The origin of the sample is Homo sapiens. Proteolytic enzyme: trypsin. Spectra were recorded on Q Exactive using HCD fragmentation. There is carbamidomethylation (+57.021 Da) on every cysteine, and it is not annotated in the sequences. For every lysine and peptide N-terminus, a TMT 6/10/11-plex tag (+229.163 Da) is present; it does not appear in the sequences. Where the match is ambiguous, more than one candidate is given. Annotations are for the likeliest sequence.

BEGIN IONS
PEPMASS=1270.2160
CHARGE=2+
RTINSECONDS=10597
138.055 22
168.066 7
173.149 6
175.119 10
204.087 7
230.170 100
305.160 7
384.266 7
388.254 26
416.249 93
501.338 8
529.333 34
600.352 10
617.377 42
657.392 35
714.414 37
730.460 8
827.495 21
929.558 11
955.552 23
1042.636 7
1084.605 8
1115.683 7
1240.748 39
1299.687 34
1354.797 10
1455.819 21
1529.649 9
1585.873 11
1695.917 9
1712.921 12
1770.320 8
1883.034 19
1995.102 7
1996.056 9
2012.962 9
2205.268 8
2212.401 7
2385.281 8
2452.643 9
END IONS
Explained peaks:
m/z 175.119: y1 +R
m/z 617.377: y5
m/z 730.460: y6 +I
m/z 929.558: y8 +AQ
m/z 1042.636: y9 +L
m/z 1240.748: y11 +PT
m/z 1354.797: y12 +N
m/z 1455.819: y13 +T
m/z 1712.921: y15 +QE
m/z 1883.034: y17 +GL
m/z 416.249: b1 +W
m/z 529.333: b2 +I
m/z 657.392: b3 +Q
m/z 714.414: b4 +G
m/z 827.495: b5 +L
m/z 955.552: b6 +Q
m/z 1084.605: b7 +E
m/z 1299.687: b9 +TN
m/z 305.160: y2-NH3
m/z 600.352: y5-NH3
m/z 1695.917: y15-NH3
m/z 388.254: a1
m/z 501.338: a2
m/z 230.170: cleaved tag
Possible identities:
1) WIQGLQETNPTLAQIPVVFR, 99%
Elemental formula: C115[13C]4H188N29[15N]O31 | Precursor mass error: +0.5 ppm | Explained intensity: 81% | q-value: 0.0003 | Source protein: Evolutionarily conserved signaling intermediate in Toll pathway, mitochondrial (ECSIT, Q9BQ95) | Measured neutral mass: 2538.417 Da | Order not fixed by the main ion series: P10-T11, A13-Q14, P16-F19